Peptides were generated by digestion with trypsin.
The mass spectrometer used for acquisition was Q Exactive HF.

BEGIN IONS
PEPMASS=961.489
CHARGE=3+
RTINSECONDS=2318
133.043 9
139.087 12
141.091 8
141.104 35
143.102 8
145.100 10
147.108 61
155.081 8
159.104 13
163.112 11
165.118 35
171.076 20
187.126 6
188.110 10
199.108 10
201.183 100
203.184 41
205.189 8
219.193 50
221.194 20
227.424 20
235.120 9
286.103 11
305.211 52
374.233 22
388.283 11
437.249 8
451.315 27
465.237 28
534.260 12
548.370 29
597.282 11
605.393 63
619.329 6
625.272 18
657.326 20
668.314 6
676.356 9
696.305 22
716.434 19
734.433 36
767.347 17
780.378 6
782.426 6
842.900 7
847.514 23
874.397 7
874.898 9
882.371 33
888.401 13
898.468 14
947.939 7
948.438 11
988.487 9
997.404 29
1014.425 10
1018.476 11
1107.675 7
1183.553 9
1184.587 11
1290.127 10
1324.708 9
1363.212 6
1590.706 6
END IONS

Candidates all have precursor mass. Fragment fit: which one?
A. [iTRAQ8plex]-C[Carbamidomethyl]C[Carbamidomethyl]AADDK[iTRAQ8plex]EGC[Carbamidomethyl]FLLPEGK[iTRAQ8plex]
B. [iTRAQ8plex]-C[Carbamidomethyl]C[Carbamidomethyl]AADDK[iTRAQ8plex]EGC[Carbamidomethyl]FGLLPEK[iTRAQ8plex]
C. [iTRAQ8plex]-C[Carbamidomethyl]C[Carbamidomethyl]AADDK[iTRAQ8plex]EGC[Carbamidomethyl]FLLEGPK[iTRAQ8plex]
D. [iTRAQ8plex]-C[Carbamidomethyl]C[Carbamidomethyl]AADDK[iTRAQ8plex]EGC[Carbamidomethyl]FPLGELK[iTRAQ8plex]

Option C.

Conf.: 0.99
Peak identities:
133.043	imm. C(cam)
305.211	tag ion
437.249	a1
451.315	y1
465.237	b1
548.370	y2
597.282	a2
605.393	y3
625.272	b2
668.314	a3
696.305	b3
716.434	y4-H2O
734.433	y4
767.347	b4
847.514	y5
882.371	b5
888.401	b10^2+
997.404	b6
1018.476	b12^2+
1107.675	y7
1324.708	y9